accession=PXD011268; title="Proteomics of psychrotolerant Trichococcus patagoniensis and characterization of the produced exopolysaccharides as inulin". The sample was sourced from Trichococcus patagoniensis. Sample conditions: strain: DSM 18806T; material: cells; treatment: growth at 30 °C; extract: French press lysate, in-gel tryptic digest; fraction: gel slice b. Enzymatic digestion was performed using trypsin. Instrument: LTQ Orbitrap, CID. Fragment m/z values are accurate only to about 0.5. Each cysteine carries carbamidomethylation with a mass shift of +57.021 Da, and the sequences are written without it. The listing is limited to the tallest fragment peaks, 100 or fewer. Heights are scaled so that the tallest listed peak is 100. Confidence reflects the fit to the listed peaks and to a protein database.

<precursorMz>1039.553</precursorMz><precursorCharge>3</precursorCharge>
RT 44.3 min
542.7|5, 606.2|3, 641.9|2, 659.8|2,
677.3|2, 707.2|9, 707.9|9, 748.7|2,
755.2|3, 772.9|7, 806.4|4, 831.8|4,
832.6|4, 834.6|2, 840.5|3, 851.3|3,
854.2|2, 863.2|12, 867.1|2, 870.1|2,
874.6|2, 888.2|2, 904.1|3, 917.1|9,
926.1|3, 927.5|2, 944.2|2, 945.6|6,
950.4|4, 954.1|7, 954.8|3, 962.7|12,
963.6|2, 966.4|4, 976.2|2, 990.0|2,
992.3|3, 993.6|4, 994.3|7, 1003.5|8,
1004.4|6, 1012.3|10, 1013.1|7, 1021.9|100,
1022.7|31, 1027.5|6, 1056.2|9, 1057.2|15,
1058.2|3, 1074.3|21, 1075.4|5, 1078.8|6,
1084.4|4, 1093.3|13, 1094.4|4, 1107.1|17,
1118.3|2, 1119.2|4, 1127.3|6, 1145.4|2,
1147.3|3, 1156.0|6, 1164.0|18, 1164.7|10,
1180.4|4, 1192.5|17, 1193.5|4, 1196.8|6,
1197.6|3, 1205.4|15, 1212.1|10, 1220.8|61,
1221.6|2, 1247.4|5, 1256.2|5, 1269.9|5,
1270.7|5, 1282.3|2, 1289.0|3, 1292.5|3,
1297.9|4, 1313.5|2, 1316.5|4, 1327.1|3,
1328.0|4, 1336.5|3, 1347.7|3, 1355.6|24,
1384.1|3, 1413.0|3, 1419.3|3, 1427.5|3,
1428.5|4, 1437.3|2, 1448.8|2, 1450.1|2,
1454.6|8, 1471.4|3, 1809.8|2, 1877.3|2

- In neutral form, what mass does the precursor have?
  It is 3115.637 Da, since (m/z − 1.00728) × 3 gives that value.

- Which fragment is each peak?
  y6 at 606.2 | y7 at 707.2 | y9 at 863.2 | y10 at 992.3 | y11 at 1093.3 | y12 at 1192.5 | y16²⁺ at 831.8 | y18²⁺ at 917.1 | y20²⁺ at 1021.9 | y22²⁺ at 1107.1 | y23²⁺ at 1164.0 | y24²⁺ at 1220.8 | y26²⁺ at 1327.1 | y27²⁺ at 1355.6 | y29²⁺ at 1448.8 | b11 at 1074.3 | b15 at 1454.6 | b19²⁺ at 962.7 | b20²⁺ at 1012.3 | b24²⁺ at 1205.4 | b25²⁺ at 1256.2 | b20-H2O²⁺ at 1003.5 | y24-NH3²⁺ or y24-H2O²⁺ at 1212.1 | y11 isotope at 1094.4 | y12 isotope at 1193.5

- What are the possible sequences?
  GYADGNVLNGIPLGIKDNIVTEGVTTTAASR, probability 99%